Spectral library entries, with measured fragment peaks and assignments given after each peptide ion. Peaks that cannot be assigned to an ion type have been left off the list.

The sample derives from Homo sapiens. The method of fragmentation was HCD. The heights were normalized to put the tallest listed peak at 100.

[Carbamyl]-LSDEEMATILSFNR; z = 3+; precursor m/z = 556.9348
mz=523.261 int=100 (y4)
mz=636.345 int=92 (y5)
mz=120.081 int=32 (imm. F)
mz=436.229 int=27 (y3)
mz=749.427 int=23 (y6)
mz=175.119 int=19 (y1)
mz=173.128 int=17 (internal LS-CO)
mz=272.135 int=14 (y2-NH3)
mz=902.354 int=13 (b8-H2O)
mz=850.473 int=13 (y7)
mz=201.123 int=13 (internal LS)
mz=187.144 int=13 (internal TI-CO)
mz=374.118 int=9 (internal DEE)
mz=207.112 int=8 (internal SF-CO)
mz=129.102 int=8 (a1)
mz=289.161 int=8 (y2)
mz=903.501 int=7 (y8-H2O)
mz=748.279 int=7 (b6)
mz=921.519 int=7 (y8)
mz=461.151 int=6 (internal SDEE)
mz=245.075 int=6 (internal DE)
mz=506.234 int=6 (y4-NH3)
mz=619.323 int=6 (y5-NH3)
mz=618.334 int=6 (y5-H2O)
mz=203.065 int=5 (internal SD)
mz=419.203 int=5 (y3-NH3)
mz=158.092 int=4 (y1-NH3)
mz=235.107 int=4 (internal SF)
mz=332.107 int=4 (internal SDE)
mz=259.091 int=4 (internal EE)
mz=215.138 int=4 (internal TI)
mz=819.315 int=4 (b7)
mz=197.128 int=4 (internal TI-H2O)
mz=102.055 int=4 (imm. E)
mz=505.250 int=3 (y4-H2O)
Estimated confidence: very high, 99%

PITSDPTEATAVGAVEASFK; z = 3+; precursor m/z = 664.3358
mz=808.421 int=100 (y8)
mz=514.250 int=61 (b5)
mz=907.486 int=44 (y9)
mz=147.113 int=34 (y1)
mz=183.149 int=33 (a2)
mz=381.214 int=32 (y3)
mz=841.395 int=30 (b8)
mz=452.251 int=27 (y4)
mz=694.342 int=25 (b7-H2O)
mz=680.365 int=24 (y6)
mz=751.402 int=20 (y7)
mz=995.476 int=19 (b10-H2O)
mz=129.102 int=19 (y1-H2O)
mz=213.087 int=18 (internal DP)
mz=120.081 int=18 (imm. F)
mz=581.295 int=18 (y5)
mz=294.182 int=18 (y2)
mz=229.118 int=17 (internal VE)
mz=211.144 int=17 (b2)
mz=201.123 int=16 (internal VE-CO)
mz=912.437 int=15 (b9)
mz=173.092 int=15 (internal AT)
mz=978.534 int=15 (y10)
mz=228.134 int=15 (internal AVG)
mz=712.355 int=15 (b7)
mz=300.156 int=13 (internal AVE)
mz=155.082 int=13 (internal AT-H2O)
mz=130.086 int=11 (y1-NH3)
mz=145.097 int=11 (internal AT-CO)
mz=399.188 int=11 (internal PTEA)
mz=157.097 int=10 (internal VG)
mz=1079.583 int=8 (y11)
Estimated confidence: very high, 99%

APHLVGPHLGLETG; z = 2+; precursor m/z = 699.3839
mz=615.339 int=100 (y12^2)
mz=979.529 int=54 (y10)
mz=251.152 int=53 (internal HL)
mz=880.457 int=40 (y9)
mz=110.072 int=38 (imm. H)
mz=223.157 int=33 (internal HL-CO)
mz=1092.613 int=30 (y11)
mz=306.158 int=29 (b3)
mz=518.311 int=24 (b5)
mz=288.147 int=23 (b3-H2O)
mz=611.345 int=23 (b12^2)
mz=419.243 int=21 (b4)
mz=1229.675 int=20 (y12)
mz=235.120 int=20 (internal PH)
mz=405.227 int=19 (b8^2)
mz=663.865 int=18 (y13^2)
mz=606.335 int=16 (y12-H2O^2)
mz=575.334 int=15 (b6)
mz=504.296 int=15 (internal PHLVG)
mz=177.088 int=14 (y2)
mz=546.822 int=12 (b11^2)
mz=823.439 int=11 (y8)
mz=141.103 int=11 (a2)
mz=690.378 int=10 (precursor-H2O^2)
mz=169.098 int=9 (b2)
mz=547.337 int=9 (a6)
mz=661.868 int=9 (b13^2)
mz=809.443 int=9 (b8)
mz=350.221 int=9 (internal HLV)
mz=922.532 int=7 (b9)
mz=726.387 int=7 (y7)
mz=401.207 int=7 (y4-H2O)
mz=288.120 int=6 (y3-H2O)
mz=461.770 int=6 (b9^2)
mz=805.424 int=6 (y8-H2O)
mz=589.326 int=6 (y6)
mz=171.114 int=6 (internal LG)
mz=300.157 int=6 (internal GLE)
mz=458.230 int=6 (y5-H2O)
Estimated confidence: very high, 99%